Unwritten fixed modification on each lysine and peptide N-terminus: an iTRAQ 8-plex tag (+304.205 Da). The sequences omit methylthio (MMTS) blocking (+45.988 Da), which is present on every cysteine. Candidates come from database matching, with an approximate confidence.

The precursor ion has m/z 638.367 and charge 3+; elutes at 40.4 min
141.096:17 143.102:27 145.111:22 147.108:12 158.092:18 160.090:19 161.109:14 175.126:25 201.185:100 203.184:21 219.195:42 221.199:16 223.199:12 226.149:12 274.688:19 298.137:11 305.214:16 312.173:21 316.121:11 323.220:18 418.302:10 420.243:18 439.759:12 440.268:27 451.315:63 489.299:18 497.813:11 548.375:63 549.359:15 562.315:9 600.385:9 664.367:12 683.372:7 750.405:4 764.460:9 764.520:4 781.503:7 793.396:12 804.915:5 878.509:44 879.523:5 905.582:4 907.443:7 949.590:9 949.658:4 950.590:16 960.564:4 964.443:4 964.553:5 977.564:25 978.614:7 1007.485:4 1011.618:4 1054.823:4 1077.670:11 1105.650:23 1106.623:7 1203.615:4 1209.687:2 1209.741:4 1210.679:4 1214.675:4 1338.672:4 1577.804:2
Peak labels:
- y1, 451.315
- y2, 548.375
- y2++, 274.688
- b4, 764.460
- b5, 878.509
- b5++, 439.759
- b6, 977.564
- b6++, 489.299
- b7, 1105.650
- b9++, 683.372
- b3-NH3, 600.385
- b6-NH3, 960.564
- a6, 949.590
Possible peptides:
* RGVFNVQMEPK	99%
Theoretical neutral mass: 1912.0814 Da
Share of listed intensity explained: 32%
Bond coverage: 6 of 10
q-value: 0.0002
From protein: Eukaryotic translation initiation factor 2 subunit 1 (EIF2S1, P05198)
Protein's organism: Homo sapiens
Precursor neutral mass: 1912.079 Da
Order taken from the database: R1-F4, M8-E9

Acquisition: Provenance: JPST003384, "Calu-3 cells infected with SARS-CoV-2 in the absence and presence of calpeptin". The sample originates from Homo sapiens. Experimental condition: strain: Calu-3; material: cells. Digestion: trypsin. What were the spectra measured on? TripleTOF 5600.